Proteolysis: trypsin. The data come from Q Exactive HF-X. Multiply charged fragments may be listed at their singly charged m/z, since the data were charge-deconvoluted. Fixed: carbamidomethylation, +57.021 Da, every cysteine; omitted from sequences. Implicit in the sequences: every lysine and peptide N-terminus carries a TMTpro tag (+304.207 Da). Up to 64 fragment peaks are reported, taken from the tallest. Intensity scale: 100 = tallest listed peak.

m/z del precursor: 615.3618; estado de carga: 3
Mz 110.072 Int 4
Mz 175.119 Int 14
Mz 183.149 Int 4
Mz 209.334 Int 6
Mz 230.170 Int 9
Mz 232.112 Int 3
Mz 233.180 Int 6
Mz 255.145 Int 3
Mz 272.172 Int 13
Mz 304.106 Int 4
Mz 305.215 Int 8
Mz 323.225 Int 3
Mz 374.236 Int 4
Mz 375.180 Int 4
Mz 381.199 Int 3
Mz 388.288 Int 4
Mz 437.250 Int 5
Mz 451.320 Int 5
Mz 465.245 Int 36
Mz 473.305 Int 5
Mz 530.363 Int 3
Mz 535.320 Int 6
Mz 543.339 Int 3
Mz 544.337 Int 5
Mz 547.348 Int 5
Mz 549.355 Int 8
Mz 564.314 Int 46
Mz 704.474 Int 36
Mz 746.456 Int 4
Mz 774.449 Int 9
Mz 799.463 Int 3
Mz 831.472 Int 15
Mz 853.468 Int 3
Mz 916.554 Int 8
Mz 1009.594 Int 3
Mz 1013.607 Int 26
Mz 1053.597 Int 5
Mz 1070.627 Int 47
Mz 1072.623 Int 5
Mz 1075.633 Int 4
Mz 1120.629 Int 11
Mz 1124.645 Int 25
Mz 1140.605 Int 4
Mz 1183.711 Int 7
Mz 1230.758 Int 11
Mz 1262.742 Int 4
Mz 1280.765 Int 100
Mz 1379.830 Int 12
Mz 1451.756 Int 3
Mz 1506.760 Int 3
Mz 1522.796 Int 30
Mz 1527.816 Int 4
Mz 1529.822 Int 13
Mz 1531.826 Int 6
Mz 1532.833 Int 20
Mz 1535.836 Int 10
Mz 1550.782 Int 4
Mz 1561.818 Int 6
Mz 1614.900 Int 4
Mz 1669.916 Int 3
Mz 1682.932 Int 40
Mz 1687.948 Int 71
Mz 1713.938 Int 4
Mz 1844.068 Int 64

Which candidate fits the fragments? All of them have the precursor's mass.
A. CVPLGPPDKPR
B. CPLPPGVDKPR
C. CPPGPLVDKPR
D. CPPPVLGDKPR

CVPLGPPDKPR, option A. b and y ions matched in the spectrum: 14 for A, 7 for B, 6 for C and 6 for D.

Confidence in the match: 99%
Ions assigned: y9 (1280.765), p (1844.068), y7 (1070.627), b2 (564.314), y3 (704.474), b1 (465.245), y6 (1013.607), b5 (831.472), y1 (175.119), y2 (272.172), y10 (1379.830), b4 (774.449), y5 (916.554), intact tag (305.215), y8 (1183.711), y7-NH3 (1053.597), a1 (437.250), a4 (746.456), b8 (1140.605), y2-NH3 (255.145), int. KP (530.363)